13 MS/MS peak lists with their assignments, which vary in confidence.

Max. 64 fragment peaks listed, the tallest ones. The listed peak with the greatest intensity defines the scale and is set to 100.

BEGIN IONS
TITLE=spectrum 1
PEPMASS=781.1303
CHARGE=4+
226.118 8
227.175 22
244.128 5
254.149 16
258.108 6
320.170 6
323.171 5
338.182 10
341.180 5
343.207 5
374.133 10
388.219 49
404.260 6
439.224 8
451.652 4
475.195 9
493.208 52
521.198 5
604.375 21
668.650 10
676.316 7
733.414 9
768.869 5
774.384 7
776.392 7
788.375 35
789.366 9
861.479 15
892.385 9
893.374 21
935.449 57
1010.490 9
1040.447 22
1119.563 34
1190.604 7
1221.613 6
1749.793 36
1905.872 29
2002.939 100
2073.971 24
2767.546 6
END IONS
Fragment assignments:
- 226.118: internal-APG
- 244.128: internal-GVS
- 254.149: internal-PGV
- 258.108: internal-QE
- 341.180: internal-PGVS
- 404.260: y3
- 604.375: y5
- 733.414: y6
- 788.375: b7
- 861.479: y7
- 935.449: b8
- 1119.563: b10
- 1190.604: y10
- 1749.793: y15
- 1905.872: y17
- 2002.939: y18
- 2073.971: y19
Hits: {"KLSENTDFLAPGVSSFTDSNQQESITKR with a sodium ion in place of a proton (+21.982 Da); the site is not settled": "toss-up, 40%"}
Observed mass: 3120.492 Da

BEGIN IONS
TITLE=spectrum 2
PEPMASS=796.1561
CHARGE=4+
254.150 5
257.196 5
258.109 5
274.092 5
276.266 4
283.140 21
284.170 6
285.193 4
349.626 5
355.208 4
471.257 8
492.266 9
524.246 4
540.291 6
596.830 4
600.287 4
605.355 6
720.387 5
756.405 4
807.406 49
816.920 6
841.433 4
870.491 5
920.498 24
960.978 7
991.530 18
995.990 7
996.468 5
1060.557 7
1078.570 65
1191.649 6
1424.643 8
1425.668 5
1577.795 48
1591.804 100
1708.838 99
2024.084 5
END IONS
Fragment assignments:
- 257.196: a2
- 258.109: internal-ADA
- 283.140: internal-PNA
- 284.170: y2
- 285.193: b2
- 355.208: y3
- 471.257: b4
- 492.266: y4
- 605.355: y5
- 720.387: y6
- 807.406: y7
- 920.498: y8
- 991.530: y9
- 995.990: b19^2
- 1060.557: y10-H2O
- 1078.570: y10
- 1191.649: y11
- 1577.795: b15
- 1708.838: b16
Hits: {"[Carbamidomethyl]-KVADALTNAVAHVDDMPNALSALSDLHAHK": "long shot, 25%", "K[Carbamidomethyl]VADALTNAVAHVDDMPNALSALSDLHAHK": "long shot, 10%"}
Positional isomers that this scan does not fully resolve.
Observed mass: 3180.595 Da

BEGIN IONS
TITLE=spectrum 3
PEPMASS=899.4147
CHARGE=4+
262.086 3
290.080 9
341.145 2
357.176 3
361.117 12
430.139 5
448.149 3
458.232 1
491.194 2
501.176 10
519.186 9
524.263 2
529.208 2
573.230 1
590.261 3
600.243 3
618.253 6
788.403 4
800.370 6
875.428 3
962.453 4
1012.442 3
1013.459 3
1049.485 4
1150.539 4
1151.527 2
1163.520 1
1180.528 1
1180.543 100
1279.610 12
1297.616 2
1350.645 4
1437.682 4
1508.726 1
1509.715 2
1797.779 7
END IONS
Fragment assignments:
- 357.176: b4
- 458.232: y4-NH3
- 590.261: a6
- 600.243: b6-H2O
- 618.253: b6
- 788.403: y7
- 875.428: y8
- 962.453: y9
- 1049.485: y10
- 1150.539: y11
- 1279.610: y12-H2O
- 1297.616: y12
Hits: {"ADIGC[Carbamidomethyl]TPGSGK[Carbamidomethyl]DYAGVFSDAGLTFTSSSGQQTAQR": "long shot, 15%", "ADIGC[Carbamidomethyl]TPGSGKD[Carbamidomethyl]YAGVFSDAGLTFTSSSGQQTAQR": "long shot, 5%", "ADIGC[Carbamidomethyl]TPGSGKDYAGVFSD[Carbamidomethyl]AGLTFTSSSGQQTAQR": "long shot, 5%"}
Positional isomers that this scan does not fully resolve.
Observed mass: 3593.630 Da

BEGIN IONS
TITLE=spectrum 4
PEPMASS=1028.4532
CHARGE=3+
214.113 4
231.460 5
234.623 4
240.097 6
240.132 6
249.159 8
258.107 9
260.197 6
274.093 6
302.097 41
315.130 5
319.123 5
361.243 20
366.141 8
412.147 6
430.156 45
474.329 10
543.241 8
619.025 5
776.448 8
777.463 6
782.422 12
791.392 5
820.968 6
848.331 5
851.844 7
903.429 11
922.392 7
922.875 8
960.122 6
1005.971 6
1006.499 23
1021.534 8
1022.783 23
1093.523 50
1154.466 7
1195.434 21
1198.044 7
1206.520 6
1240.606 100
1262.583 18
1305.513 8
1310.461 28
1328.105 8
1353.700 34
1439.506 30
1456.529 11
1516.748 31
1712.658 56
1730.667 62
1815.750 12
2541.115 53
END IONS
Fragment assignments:
- 240.097: internal-EQ-H2O
- 258.107: internal-EQ
- 260.197: y2
- 302.097: b3
- 315.130: internal-GEQ
- 361.243: y3
- 412.147: b4-H2O
- 430.156: b4
- 474.329: y4
- 543.241: b5
- 776.448: y7
- 1006.499: y9
- 1022.783: parent-NH3^3
- 1093.523: y10
- 1154.466: b19^2
- 1195.434: b10
- 1206.520: y20^2
- 1240.606: y11
- 1305.513: b22^2
- 1310.461: b11
- 1353.700: y12
- 1439.506: b12
- 1516.748: y13
- 1712.658: b14-H2O
- 1730.667: b14
- 2541.115: y21
Hits: {"DGEQIEQEEDDEKYIFSDDSSQLTIK and a sodium ion in place of a proton (+21.982 Da), position not fixed by the fragments": "very likely, 90%"}
Observed mass: 3082.338 Da

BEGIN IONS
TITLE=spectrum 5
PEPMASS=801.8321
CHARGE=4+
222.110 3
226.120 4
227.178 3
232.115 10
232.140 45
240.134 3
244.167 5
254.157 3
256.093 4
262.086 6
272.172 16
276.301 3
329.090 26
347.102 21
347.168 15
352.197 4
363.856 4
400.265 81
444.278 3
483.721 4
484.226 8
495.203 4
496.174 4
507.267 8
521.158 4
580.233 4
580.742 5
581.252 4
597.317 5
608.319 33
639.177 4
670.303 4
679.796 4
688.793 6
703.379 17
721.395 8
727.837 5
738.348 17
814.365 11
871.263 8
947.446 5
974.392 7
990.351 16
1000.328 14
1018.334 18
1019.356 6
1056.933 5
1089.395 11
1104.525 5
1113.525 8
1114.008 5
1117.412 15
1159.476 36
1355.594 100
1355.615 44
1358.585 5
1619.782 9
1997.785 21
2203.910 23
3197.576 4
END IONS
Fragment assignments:
- 232.140: y2
- 262.086: internal-TC[Carbamidomethyl]
- 329.090: b3-H2O
- 347.102: b3
- 347.168: y3
- 484.226: y4
- 580.233: y10^2
- 597.317: y5
- 727.837: y13^2
- 814.365: y7
- 871.263: b8
- 974.392: y8
- 1000.328: b9-H2O
- 1018.334: b9
- 1117.412: b10
- 1159.476: y10
- 1355.594: y12
Hits: {"EGC[Carbamidomethyl]VC[Carbamidomethyl]DAGFVLSGDTC[Carbamidomethyl]VPVGQC[Carbamidomethyl]GC[Carbamidomethyl]LHDGR with a sodium ion in place of a proton (+21.982 Da); the site is not settled": "toss-up, 40%"}
Observed mass: 3203.299 Da

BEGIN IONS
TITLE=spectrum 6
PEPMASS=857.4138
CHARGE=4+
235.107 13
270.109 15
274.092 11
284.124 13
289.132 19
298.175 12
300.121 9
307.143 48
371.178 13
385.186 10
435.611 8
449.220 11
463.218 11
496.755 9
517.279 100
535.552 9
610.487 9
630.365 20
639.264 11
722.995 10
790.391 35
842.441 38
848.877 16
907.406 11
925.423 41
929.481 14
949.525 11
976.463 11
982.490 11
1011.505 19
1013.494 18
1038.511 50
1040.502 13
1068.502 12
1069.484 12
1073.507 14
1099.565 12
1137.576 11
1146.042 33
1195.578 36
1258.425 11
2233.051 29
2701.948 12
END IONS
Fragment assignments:
- 235.107: b2
- 270.109: internal-GPN[Deamidated]
- 289.132: y2-H2O
- 298.175: internal-LSP
- 300.121: internal-PN[Deamidated]S
- 307.143: y2
- 371.178: internal-PIC[Carbamidomethyl]
- 463.218: b8^2
- 517.279: y4
- 630.365: y5
- 842.441: y7
- 907.406: b8-H2O
- 925.423: b8
- 929.481: y8
- 1011.505: y27^3
- 1038.511: b9
- 1068.502: y18^2
- 1099.565: y10
- 1137.576: b10
- 2233.051: y19
Hits: {"FSC[Carbamidomethyl]KPGFTIVGPN[Deamidated]SVQC[Carbamidomethyl]YHFGLSPDLPIC[Carbamidomethyl]K": "toss-up, 60%", "FSC[Carbamidomethyl]KPGFTIVGPNSVQ[Deamidated]C[Carbamidomethyl]YHFGLSPDLPIC[Carbamidomethyl]K": "long shot, 15%"}
Positional isomers that this scan does not fully resolve.
Observed mass: 3425.626 Da

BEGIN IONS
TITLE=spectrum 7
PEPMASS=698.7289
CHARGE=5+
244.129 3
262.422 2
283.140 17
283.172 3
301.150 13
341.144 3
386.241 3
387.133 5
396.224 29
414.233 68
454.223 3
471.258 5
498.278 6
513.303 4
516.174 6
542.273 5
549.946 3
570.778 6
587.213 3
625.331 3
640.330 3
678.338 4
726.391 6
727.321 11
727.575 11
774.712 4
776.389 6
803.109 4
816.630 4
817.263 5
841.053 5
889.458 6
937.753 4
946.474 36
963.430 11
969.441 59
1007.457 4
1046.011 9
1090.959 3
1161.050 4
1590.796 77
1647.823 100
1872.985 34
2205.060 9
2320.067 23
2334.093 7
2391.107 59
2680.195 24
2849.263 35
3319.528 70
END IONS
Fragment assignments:
- 244.129: internal-DK
- 301.150: internal-GDK
- 387.133: internal-PEC[Carbamidomethyl]
- 414.233: internal-GDKL
- 454.223: b5-NH3
- 471.258: b5
- 498.278: y4
- 516.174: internal-PEC[Carbamidomethyl]E
- 549.946: y14^3
- 570.778: y9^2
- 587.213: internal-PEC[Carbamidomethyl]EA
- 678.338: y17^3
- 726.391: y6
- 889.458: y7
- 946.474: y8
- 969.441: y25^3
- 1647.823: y14
- 1872.985: y16
- 2205.060: y19
- 2320.067: y20
- 2391.107: y21
- 2680.195: y23
- 3319.528: y29
Hits: {"AVGDKLPEC[Carbamidomethyl]EADDGC[Carbamidomethyl]PKPPEIAH[Carbamidomethyl]GYVEHSVR": "long shot, 30%", "AVGDKLPEC[Carbamidomethyl]EADDGC[Carbamidomethyl]PKPPE[Carbamidomethyl]IAHGYVEHSVR": "long shot, 15%", "AVGDKLPEC[Carbamidomethyl]EADDGC[Carbamidomethyl]PK[Carbamidomethyl]PPEIAHGYVEHSVR": "long shot, 15%"}
Positional isomers that this scan does not fully resolve.
Observed mass: 3488.608 Da

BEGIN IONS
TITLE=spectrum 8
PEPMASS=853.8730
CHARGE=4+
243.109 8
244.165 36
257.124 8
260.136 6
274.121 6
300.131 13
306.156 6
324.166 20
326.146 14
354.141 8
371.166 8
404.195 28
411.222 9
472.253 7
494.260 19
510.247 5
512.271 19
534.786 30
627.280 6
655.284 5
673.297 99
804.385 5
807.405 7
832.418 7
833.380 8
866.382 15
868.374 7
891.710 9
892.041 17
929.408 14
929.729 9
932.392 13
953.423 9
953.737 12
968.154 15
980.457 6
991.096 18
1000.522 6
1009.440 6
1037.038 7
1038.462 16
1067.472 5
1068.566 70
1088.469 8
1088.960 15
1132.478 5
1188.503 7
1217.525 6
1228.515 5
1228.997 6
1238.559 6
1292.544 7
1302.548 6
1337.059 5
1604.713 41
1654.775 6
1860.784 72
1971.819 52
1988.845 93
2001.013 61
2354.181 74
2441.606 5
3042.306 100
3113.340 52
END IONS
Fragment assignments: nothing assigned
Hits: no reliable match
Observed mass: 3411.463 Da

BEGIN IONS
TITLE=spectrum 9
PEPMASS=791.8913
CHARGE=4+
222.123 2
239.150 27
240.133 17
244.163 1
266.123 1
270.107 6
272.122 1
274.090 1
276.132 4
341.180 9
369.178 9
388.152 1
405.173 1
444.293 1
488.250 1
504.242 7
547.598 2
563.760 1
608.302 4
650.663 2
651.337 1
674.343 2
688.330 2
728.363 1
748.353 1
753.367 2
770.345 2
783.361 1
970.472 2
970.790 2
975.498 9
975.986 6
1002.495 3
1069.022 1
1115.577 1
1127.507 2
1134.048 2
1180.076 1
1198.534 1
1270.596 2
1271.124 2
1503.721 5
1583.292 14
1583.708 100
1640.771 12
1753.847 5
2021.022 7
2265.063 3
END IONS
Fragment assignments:
- 239.150: b2-H2O
- 240.133: b2-NH3
- 270.107: internal-PDG
- 272.122: internal-DGV
- 341.180: internal-KPD
- 369.178: internal-PDGV
- 405.173: internal-FQE
- 504.242: y4
- 547.598: y14^3
- 563.760: b10-H2O^2
- 608.302: b6-NH3
- 650.663: y17^3
- 674.343: y18^3
- 688.330: y12^2
- 975.498: y17^2
- 1002.495: y9
- 1115.577: y10
- 1127.507: b10-NH3
- 1198.534: b11-NH3
- 1270.596: y22^2
- 1503.721: y13
- 1640.771: y14
- 1753.847: y15
- 2021.022: y18
- 2265.063: y20
Hits: {"QKPDGVFQEDAPVIHQEMIGGLRN[Deamidated]NNEK": "likely, 65%", "QKPDGVFQEDAPVIHQEMIGGLRNN[Deamidated]NEK": "long shot, 10%", "QKPDGVFQEDAPVIHQEMIGGLRNNN[Deamidated]EK": "long shot, 10%"}
Positional isomers that this scan does not fully resolve.
Observed mass: 3163.536 Da

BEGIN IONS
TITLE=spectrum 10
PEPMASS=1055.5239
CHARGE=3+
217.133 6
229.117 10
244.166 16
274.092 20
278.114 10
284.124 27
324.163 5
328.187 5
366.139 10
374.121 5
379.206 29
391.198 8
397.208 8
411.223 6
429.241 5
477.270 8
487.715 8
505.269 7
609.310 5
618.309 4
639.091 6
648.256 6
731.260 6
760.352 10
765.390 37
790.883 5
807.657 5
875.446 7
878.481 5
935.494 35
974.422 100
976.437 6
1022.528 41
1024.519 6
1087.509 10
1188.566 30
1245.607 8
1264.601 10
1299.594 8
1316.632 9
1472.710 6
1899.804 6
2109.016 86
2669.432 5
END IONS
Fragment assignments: nothing assigned
Hits: unassigned
Observed mass: 3163.550 Da

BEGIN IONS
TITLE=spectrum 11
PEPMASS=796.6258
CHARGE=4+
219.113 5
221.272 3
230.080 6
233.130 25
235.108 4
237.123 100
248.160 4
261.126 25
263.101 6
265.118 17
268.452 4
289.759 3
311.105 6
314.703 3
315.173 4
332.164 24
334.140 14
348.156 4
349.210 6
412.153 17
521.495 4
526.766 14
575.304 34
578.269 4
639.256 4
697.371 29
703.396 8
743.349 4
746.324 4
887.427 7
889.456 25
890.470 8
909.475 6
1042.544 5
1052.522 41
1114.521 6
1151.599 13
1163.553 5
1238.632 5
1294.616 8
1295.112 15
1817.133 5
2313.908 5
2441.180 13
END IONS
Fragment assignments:
- 219.113: internal-AF
- 233.130: internal-M[Oxidation]L-CO
- 235.108: internal-YA
- 237.123: a2
- 248.160: y2
- 261.126: internal-M[Oxidation]L
- 263.101: internal-FD
- 265.118: b2
- 311.105: internal-YM[Oxidation]
- 332.164: internal-M[Oxidation]LA
- 334.140: internal-AFD
- 348.156: b3-CH4SO
- 349.210: y3
- 412.153: b3
- 526.766: y9^2
- 575.304: y5
- 578.269: b5-H2O
- 703.396: y6
- 743.349: b6
- 889.456: y8
- 1052.522: y9
- 1151.599: y10
- 1163.553: y20^2
- 1238.632: y11
- 1294.616: y22^2
- 1295.112: y22^2 isotope
- 2441.180: y21
Hits: {"TYM[Oxidation]LAFDVNDEKNW[Dioxidation]GLSVYADKPETTK": "likely, 75%"}
Observed mass: 3182.474 Da

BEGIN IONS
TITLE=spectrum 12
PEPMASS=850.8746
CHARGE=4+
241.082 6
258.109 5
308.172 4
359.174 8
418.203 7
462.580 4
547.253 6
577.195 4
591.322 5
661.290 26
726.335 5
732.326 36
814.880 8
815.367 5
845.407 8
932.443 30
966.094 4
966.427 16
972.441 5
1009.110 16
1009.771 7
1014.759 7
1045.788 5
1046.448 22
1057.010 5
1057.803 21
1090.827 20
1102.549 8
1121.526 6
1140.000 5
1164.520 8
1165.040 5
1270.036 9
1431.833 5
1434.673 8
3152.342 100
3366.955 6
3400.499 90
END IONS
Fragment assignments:
- 258.109: internal-QE
- 308.172: internal-LH[Carbamidomethyl]
- 359.174: b3
- 418.203: y3
- 547.253: y4
- 661.290: y5
- 732.326: y6
- 814.880: y14^2
- 845.407: y7
- 932.443: y8
- 1014.759: y25^3
- 1057.010: y18^2
- 1102.549: y10
- 1270.036: b21-NH3^2
- 1434.673: y13
- 3152.342: y26-H2O
Hits: {"MVQEQC[Carbamidomethyl]C[Carbamidomethyl]HSQLEELH[Carbamidomethyl]C[Carbamidomethyl]ATGISLANEQDR": "long shot, 35%"}
Observed mass: 3399.469 Da

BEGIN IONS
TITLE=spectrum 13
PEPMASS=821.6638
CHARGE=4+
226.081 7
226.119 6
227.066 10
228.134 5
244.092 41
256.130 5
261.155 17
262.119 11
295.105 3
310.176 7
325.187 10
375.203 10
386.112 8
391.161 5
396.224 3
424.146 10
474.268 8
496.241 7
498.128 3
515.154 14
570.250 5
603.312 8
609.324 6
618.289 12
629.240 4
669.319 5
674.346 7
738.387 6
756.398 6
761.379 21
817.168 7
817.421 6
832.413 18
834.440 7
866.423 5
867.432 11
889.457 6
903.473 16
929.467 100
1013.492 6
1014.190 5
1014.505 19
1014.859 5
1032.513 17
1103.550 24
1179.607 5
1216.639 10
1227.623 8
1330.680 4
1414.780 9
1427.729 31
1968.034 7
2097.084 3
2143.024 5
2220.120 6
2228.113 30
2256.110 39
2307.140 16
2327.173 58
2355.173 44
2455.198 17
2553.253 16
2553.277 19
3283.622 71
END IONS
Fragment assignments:
- 226.081: b2-H2O
- 227.066: b2-NH3
- 228.134: internal-NL
- 244.092: b2
- 256.130: internal-PAS
- 261.155: y2
- 262.119: internal-FN
- 375.203: internal-FNL
- 391.161: b3
- 474.268: y4
- 570.250: internal-PASAEN
- 603.312: y5
- 618.289: b5
- 674.346: y6
- 761.379: y7
- 817.168: parent-H2O^4
- 817.421: parent-H2O^4 isotope
- 832.413: y8
- 834.440: y15^2
- 889.457: y24^3
- 929.467: y9
- 1014.190: y27^3
- 1968.034: y18
- 2143.024: b18
- 2220.120: y20
- 2228.113: a19
- 2256.110: b19
- 2307.140: y21
- 2327.173: a20
- 2355.173: b20
- 2553.277: y23
- 3283.622: parent
Hits: {"DQFNLIVFSTEATQWRPSLVPASAENVNK, carrying a sodium ion in place of a proton (+21.982 Da) at an undetermined site": "very likely, 90%"}
Observed mass: 3282.626 Da

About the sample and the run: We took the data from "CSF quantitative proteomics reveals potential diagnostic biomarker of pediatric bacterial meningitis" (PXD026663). Biological source: Homo sapiens. CSF 50 ul, RapigestSF denaturation, DTT reduction, IAM alkylation, overnight trypsin digestion, desalting; nanoLC (EASY-nLC 1000) Q Exactive Plus, 120 min gradient, DDA HCD. Proteolysis: trypsin. Where isotope peaks gave a fragment's charge, it was converted to its singly charged m/z.